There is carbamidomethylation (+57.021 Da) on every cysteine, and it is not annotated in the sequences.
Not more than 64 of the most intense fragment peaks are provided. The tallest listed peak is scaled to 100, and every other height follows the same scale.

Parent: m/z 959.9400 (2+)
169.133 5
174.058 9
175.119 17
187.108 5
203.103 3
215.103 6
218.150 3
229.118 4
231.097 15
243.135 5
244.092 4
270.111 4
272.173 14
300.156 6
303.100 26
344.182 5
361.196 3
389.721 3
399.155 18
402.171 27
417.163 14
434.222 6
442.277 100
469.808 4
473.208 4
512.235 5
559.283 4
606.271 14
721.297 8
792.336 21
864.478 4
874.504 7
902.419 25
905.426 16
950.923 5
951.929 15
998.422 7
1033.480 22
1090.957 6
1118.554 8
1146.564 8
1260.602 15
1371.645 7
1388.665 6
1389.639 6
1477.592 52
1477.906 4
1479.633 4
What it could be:
1. DATEIQNIQIADGDVCR as its M+1 isotope: 0.50
2. DATEIQ[Deamidated]NIQIADGDVCR: 0.35
The 1 Da shift has two readings: isotope or deamidation.
From protein: Vacuolar protein sorting-associated protein 26C (VPS26C, O14972); Protein positions: 228-244; Measured neutral mass: 1917.865 Da (M+1 peak)
Peak assignments (top candidate):
mz,ion
175.12,y1
244.09,int ADG
270.11,b3-H2O
300.16,int IAD
344.18,int TEI
399.16,b4-H2O
417.16,b4
434.22,y3
512.24,b5-H2O
606.27,y5
721.30,y6
792.34,y7
905.43,y8
1033.48,y9
1146.56,y10
1260.60,y11
1371.65,y12-NH3
1388.67,y12

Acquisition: Species: Homo sapiens. Conditions of this sample: material: erythroid cells differentiated from umbilical cord blood; fraction: SCX fraction 1; method: label-free, Q Exactive. Peptides were generated by digestion with trypsin. Fragmentation: HCD.